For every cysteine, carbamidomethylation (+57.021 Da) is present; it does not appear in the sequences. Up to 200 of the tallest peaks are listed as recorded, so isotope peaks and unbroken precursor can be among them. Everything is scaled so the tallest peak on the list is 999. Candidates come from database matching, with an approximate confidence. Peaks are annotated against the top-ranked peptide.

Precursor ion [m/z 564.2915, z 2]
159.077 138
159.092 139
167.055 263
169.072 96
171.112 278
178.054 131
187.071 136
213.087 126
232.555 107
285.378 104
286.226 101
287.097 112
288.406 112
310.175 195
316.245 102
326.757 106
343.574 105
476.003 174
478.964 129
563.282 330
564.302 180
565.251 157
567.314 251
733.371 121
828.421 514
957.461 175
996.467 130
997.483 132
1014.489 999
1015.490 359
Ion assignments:
159.077  internal-GT
171.112  b2
187.071  internal-GE
310.175  y2
567.314  y5
828.421  y8
957.461  y9
996.467  y10-H2O
1014.489  y10
1015.490  y10 isotope
Match: IGEGGFGTVYK
Posterior probability: 0.70
Also possible: LGEGGFGTVYK (0.30)
Measured neutral mass: 1126.568 Da

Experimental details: The sample was sourced from Nicotiana benthamiana. The sample: material: leaf; treatment: biotin labelling; extract: streptavidin enrichment of biotinylated proteins. Proteins were proteolysed with trypsin. Instrument: Q Exactive (fragmentation by HCD).